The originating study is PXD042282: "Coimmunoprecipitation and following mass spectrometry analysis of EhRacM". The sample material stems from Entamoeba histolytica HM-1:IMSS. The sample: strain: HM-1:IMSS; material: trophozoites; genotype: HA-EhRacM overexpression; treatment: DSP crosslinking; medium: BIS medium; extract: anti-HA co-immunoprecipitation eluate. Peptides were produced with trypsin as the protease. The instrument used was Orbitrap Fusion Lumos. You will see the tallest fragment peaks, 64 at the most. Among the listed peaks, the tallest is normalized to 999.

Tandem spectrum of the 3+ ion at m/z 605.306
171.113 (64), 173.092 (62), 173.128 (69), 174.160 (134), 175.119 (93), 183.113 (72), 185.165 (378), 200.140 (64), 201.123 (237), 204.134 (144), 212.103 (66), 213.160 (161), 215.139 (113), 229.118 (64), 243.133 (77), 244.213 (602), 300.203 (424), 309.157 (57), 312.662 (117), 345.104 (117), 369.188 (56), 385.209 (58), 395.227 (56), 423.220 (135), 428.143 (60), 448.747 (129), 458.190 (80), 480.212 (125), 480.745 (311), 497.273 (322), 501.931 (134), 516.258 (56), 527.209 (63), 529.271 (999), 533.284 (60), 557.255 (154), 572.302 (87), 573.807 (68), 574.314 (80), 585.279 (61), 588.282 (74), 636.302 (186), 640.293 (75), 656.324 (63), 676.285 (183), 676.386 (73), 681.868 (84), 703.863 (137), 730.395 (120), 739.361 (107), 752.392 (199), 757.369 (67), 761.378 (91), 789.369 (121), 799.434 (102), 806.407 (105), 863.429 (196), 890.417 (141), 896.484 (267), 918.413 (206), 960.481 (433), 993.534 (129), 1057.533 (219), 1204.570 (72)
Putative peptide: VLGDGDVTPPGGLGVM(ox)EGK (high, 99%)
Modifications: oxidation on M16
Formula: C77H128N20O28S
Backbone bonds with an ion: 11 of 18
Measured neutral mass: 1812.896 Da
Fragment ions: y2 = 204.134 | y4 = 480.212 | y6 = 636.302 | y8 = 806.407 | y9 = 863.429 | y10 = 960.481 | y10²⁺ = 480.745 | y11 = 1057.533 | y11²⁺ = 529.271 | b2 = 213.160 | b4 = 385.209 | b6 = 557.255 | b7 = 656.324 | b8 = 757.369 | y6-CH4SO = 572.302 | y9-CH4SO = 799.434 | y10-CH4SO = 896.484 | y10-CH4SO²⁺ = 448.747 | y11-CH4SO = 993.534 | y11-CH4SO²⁺ = 497.273 | b8-H2O = 739.361 | a2 = 185.165 | internal LG = 171.113 | internal VT-CO = 173.128 | internal VT-H2O = 183.113 | internal VT = 201.123 | internal PGG = 212.103 | internal PPGG = 309.157 | internal GDGD = 345.104 | internal VTPP = 395.227